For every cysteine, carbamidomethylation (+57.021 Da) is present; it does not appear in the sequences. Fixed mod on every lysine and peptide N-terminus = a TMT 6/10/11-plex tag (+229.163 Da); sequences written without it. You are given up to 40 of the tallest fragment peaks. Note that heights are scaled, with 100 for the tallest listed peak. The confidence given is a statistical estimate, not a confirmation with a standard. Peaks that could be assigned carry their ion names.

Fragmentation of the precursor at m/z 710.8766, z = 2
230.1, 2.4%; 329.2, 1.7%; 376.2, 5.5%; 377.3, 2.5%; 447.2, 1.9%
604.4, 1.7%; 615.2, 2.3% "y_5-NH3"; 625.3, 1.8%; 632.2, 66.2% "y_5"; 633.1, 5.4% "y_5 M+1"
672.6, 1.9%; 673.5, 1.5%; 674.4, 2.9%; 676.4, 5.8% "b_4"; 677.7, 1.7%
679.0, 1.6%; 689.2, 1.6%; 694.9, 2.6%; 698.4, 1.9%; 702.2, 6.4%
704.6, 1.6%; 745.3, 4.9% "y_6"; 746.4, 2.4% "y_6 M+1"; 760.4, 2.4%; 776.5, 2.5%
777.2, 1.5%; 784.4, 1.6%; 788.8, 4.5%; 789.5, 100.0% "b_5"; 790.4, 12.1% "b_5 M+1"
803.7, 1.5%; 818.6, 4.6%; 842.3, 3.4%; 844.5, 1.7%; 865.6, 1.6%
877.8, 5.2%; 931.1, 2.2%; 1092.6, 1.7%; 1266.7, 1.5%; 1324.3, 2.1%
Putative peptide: ISFVIPCNNQ [0.90]
PTMs: only the fixed ones
Mass error: +0.2 ppm
Bond coverage: 2 of 9
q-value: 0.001
Protein: Scrapie-responsive protein 1 (SCRG1, O75711)
Protein positions: 89-98
Neutral mass: 1419.739 Da
Residues whose order the peaks leave open: I1-V4, P6-Q10

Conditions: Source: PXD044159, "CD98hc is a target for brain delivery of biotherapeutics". Origin (species): Homo sapiens. Digestion protease: trypsin. Recorded with CID fragmentation (instrument: Orbitrap Fusion). Fragment tolerance: 0.5 m/z.